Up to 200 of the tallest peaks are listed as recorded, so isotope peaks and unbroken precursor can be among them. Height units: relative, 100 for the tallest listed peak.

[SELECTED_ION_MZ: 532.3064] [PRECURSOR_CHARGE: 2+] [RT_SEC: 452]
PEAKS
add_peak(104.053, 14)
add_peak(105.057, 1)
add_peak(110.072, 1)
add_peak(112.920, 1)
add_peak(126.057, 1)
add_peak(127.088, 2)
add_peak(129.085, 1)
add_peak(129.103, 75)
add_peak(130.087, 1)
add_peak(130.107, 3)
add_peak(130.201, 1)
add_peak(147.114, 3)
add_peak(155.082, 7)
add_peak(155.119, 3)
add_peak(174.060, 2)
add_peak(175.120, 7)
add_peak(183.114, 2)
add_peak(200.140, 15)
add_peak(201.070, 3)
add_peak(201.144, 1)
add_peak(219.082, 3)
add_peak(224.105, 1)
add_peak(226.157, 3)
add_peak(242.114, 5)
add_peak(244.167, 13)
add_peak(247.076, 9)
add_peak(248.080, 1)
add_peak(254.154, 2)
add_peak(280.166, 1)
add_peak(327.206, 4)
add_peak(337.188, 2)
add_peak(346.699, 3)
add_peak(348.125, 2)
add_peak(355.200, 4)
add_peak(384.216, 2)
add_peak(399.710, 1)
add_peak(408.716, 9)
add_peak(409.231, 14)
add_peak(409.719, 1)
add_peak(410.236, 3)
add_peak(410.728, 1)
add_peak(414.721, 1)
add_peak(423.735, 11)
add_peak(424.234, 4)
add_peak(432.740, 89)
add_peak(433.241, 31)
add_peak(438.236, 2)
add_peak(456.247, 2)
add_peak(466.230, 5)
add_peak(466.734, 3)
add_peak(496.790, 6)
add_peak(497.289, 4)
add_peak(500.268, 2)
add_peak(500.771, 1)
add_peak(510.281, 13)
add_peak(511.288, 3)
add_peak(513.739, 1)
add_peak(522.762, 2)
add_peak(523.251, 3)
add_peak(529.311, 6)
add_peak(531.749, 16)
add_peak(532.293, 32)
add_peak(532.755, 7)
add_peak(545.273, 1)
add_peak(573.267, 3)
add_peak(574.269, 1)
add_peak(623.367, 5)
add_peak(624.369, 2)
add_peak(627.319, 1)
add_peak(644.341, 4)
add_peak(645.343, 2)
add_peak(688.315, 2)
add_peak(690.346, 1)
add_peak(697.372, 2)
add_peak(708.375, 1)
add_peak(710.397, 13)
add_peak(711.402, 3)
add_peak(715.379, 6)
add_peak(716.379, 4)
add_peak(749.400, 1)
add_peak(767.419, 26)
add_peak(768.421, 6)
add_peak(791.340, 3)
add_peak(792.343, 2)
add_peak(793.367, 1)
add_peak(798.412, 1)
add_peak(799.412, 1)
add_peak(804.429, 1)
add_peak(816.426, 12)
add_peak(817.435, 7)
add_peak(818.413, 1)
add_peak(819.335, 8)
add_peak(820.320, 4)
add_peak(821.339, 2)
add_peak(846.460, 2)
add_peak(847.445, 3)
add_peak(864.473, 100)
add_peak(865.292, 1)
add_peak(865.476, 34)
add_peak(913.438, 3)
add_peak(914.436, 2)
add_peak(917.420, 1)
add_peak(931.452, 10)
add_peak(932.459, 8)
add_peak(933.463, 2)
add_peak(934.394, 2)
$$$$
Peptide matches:
1) AKPGSITPHR | secure
Monoisotopic mass: 1062.5934 Da; Error: +4.5 ppm; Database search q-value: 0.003; Precursor neutral mass: 1062.598 Da; Specificity: one end was not made by the enzyme; Order taken from the database: P8-H9
Marked peaks: 864.47 y8; 432.74 y8^2; 865.48 y8+i; 433.24 y8^2+i; 767.42 y7; 200.14 b2; 409.23 y3; 510.28 y4; 710.40 y6; 423.74 y8-H2O^2; 175.12 y1; 155.08 internal PG; 768.42 y7+i; 496.79 y9^2; 623.37 y5; 242.11 internal PGS; 424.23 y8-H2O^2+i; 355.20 internal PGSI; 497.29 y9^2+i; 711.40 y6+i; 226.16 internal KP; 847.45 y8-NH3; 410.24 y3+i; 511.29 y4+i; 346.70 y6-H2O^2; 183.11 b2-NH3; 337.19 b4-NH3; 127.09 internal PG-CO; 624.37 y5+i; 456.25 internal PGSIT; 384.22 y7^2; 846.46 y8-H2O; 224.11 internal PGS-H2O; 280.17 b3-NH3; 110.07 H immonium; 201.14 b2+i

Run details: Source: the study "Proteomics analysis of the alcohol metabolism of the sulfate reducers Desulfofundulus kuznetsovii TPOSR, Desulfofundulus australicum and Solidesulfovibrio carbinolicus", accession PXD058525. The sample: material: cells; genotype: wild type; treatment: electron donor: methanol; dose: 20 mM; medium: sulfate basal medium with cobalt and vitamin B12; time: mid-exponential phase. Cleaved with trypsin. The mass spectrometer used was Orbitrap Exploris 480, with HCD as the fragmentation method.